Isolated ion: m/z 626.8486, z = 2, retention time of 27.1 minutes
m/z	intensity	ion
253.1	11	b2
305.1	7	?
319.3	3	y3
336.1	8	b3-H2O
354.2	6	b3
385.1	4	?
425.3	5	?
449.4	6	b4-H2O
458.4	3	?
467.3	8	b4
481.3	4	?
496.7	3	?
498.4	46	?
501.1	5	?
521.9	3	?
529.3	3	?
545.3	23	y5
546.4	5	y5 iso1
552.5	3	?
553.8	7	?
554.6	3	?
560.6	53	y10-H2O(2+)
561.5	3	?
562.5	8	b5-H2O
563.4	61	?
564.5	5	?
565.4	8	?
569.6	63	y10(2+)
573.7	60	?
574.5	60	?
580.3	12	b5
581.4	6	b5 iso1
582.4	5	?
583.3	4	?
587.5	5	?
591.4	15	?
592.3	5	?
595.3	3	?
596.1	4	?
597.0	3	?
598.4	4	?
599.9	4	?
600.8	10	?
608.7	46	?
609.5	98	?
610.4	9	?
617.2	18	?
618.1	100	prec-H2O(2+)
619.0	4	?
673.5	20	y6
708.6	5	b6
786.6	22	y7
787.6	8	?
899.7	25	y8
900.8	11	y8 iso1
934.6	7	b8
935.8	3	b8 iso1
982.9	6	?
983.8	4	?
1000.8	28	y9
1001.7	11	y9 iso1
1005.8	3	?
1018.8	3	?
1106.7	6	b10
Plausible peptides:
* DHTLLKPEATK [0.99]
Mods: none; Elemental formula: C55H93N15O18; Monoisotopic mass: 1251.6823 Da; Intensity explained: 45%; From protein: Deoxyribose-phosphate aldolase (deoC, Q6MSE7); Residues: 10-20; Precursor neutral mass: 1251.683 Da; Order not fixed by the main ion series: P7-E8, A9-T10

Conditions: Species in the dataset: Mycoplasmoides genitalium G37 and Mycoplasma mycoides subsp. capri str. GM12. Conditions of this sample: strain: JCVI-Syn3A; material: membrane-enriched cell fraction; genotype: synthetic minimal genome; medium: SP4 medium with 3 mg/mL maltose; time: stationary phase; extract: trypsin/Lys-C digest, C18 cleanup. Digestion was done with trypsin. Spectrometer: LTQ Orbitrap Velos Pro. Fragment masses are of low resolution, good to about 0.5 m/z.